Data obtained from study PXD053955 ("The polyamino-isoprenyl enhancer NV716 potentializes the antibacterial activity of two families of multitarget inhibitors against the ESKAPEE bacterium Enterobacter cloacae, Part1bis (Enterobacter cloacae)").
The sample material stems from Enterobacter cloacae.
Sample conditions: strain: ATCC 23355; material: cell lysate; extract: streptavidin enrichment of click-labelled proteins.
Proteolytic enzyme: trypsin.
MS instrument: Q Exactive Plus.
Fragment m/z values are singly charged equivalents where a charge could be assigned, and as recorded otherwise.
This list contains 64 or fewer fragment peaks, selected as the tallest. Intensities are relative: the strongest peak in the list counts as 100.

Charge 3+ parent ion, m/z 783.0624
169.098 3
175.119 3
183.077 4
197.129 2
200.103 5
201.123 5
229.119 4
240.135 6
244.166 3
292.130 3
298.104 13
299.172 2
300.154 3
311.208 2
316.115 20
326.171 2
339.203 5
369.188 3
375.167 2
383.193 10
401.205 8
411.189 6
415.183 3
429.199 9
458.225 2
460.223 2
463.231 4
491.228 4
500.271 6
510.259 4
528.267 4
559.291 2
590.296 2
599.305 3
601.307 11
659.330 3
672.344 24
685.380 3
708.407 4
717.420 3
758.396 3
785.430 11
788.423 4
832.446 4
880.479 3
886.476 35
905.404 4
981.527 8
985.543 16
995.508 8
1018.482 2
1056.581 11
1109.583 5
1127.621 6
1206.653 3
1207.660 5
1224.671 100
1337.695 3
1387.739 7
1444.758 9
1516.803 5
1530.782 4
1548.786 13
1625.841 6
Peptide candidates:
1. EADIVAQAGYPAAVTIATNM(cam)AGR: 35%
2. none of these: 65%
Identified fragments: 175.119: y(1)+; 183.077: b(2)-H2O+; 298.104: b(3)-H2O+; 316.115: b(3)+; 401.205: a(4)+; 411.189: b(4)-H2O+; 429.199: b(4)+; 500.271: a(5)+; 510.259: b(5)-H2O+; 528.267: b(5)+; 599.305: b(6)+; 1018.482: b(10)+